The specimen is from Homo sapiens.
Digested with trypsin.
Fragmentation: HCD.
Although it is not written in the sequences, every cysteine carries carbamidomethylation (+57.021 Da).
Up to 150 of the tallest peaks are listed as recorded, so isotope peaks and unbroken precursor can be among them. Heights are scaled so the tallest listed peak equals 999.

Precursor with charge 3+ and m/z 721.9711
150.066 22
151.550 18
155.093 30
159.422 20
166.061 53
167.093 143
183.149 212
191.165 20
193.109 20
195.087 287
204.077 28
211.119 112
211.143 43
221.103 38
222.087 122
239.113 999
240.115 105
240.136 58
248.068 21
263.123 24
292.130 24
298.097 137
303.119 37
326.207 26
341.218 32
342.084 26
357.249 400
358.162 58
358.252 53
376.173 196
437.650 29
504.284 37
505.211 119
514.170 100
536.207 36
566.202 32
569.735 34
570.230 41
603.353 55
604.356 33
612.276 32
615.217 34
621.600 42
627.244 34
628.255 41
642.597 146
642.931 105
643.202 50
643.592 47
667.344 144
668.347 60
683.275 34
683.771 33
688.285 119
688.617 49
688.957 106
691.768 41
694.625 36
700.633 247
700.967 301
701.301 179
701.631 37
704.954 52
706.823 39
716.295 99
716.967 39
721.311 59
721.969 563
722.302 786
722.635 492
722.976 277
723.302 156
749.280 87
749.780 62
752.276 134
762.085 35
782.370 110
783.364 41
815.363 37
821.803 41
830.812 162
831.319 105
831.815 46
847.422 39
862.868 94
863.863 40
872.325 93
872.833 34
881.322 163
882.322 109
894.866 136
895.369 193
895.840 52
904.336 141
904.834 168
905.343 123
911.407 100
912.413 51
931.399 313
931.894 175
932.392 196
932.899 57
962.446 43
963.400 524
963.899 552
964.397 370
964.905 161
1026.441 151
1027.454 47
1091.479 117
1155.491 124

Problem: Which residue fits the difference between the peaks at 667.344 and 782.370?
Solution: The difference is 115.026, which corresponds to aspartate (D), residue mass 115.027.

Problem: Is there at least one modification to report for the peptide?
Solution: Yes: oxidation on M14.

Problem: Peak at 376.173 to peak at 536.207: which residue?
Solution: The match is cysteine (C) with carbamidomethylation: gap 160.034, residue mass 160.031.

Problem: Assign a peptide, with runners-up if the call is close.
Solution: THHCSEEKEDEDYM[+15.9949]PIK (prob. 99%)

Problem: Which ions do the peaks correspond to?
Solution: 357.249 y3 +PIK | 504.284 y4 +M[+15.9949] | 667.344 y5 +Y | 782.370 y6 +D | 911.407 y7 +E | 1026.441 y8 +D | 1155.491 y9 +E | 706.823 y11++ +EK | 894.866 y14++ +CSE | 963.400 y15++ +H | 642.597 y15+++ | 688.285 y16+++ +H | 239.113 b2 +TH | 376.173 b3 +H | 536.207 b4 +C | 752.276 b6 +SE | 881.322 b7 +E | 505.211 b8++ +K | 569.735 b9++ +E | 627.244 b10++ +D | 691.768 b11++ +E | 749.280 b12++ +D | 830.812 b13++ +Y | 904.336 b14++ +M[+15.9949] | 603.353 y5-CH4SO | 847.422 y7-CH4SO | 962.446 y8-CH4SO | 862.868 y14-CH4SO++ | 931.399 y15-CH4SO++ | 221.103 b2-H2O | 358.162 b3-H2O | 303.119 b5-H2O++ | 821.803 b13-H2O++ | 211.119 a2 | 700.633 prec-CH4SO+++ | 716.295 prec-NH3+++ | 721.969 prec+++ | 183.149 internal PI-CO | 211.143 internal PI | 248.068 internal CS | 298.097 internal HC | 514.170 internal HCSE | 240.115 b2 iso1 | 358.252 y3 iso1 | 604.356 y5-CH4SO iso1 | 642.931 y15+++ iso1 | 668.347 y5 iso1 | 688.617 y16+++ iso1 | 688.957 y16+++ iso2 | 700.967 prec-CH4SO+++ iso1 | 701.301 prec-CH4SO+++ iso2 | 701.631 prec-CH4SO+++ iso3 | 722.302 prec+++ iso1 | 722.635 prec+++ iso2 | 722.976 prec+++ iso3 | 749.780 b12++ iso1 | 831.319 b13++ iso1 | 831.815 b13++ iso2 | 882.322 b7 iso1 | 895.369 y14++ iso1 | 904.834 b14++ iso1 | 905.343 b14++ iso2 | 912.413 y7 iso1 | 931.894 y15-CH4SO++ iso1 | 932.392 y15-CH4SO++ iso2 | 932.899 y15-CH4SO++ iso3 | 963.899 y15++ iso1 | 964.397 y15++ iso2 | 964.905 y15++ iso3 | 1027.454 y8 iso1